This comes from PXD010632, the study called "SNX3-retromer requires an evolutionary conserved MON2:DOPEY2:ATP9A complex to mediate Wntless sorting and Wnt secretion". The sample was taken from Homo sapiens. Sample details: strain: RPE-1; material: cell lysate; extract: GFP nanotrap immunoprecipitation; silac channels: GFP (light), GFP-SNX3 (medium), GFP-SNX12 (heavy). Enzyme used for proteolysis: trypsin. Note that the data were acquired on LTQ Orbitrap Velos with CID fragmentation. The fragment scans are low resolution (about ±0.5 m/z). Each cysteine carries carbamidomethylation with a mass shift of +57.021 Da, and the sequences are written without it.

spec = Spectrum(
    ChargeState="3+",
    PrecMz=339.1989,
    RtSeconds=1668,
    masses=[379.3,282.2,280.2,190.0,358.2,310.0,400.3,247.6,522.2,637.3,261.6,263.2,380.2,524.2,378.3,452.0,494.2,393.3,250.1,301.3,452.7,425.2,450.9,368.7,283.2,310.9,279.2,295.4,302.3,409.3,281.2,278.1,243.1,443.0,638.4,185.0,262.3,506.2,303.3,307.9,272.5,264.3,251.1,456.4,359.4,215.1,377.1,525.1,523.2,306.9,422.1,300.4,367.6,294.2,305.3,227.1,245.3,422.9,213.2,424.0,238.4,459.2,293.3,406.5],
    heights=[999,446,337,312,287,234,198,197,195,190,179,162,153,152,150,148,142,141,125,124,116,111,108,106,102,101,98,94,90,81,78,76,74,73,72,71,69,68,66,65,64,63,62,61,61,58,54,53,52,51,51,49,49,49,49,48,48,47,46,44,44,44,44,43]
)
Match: IR(+10.01)IEDPPR(+10.01)
Chance of being right: 0.99
Calculated monoisotopic mass: 1014.5725 Da
Error: +2.3 ppm
Cleavages seen: 7 of 7
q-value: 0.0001
Protein's organism: Homo sapiens
Order not fixed by the main ion series: none
Peak annotations: y3+ 379.3, y2+ 282.2, b2+ 280.2, y3++ 190.0, y4++ 247.6, b5+ 637.3, b4++ 261.6, b2-NH3+ 263.2, y3+ isotope 380.2, y7++ 452.0, y4+ 494.2, b3+ 393.3, y6++ 368.7, b5+ isotope 638.4, y1+ 185.0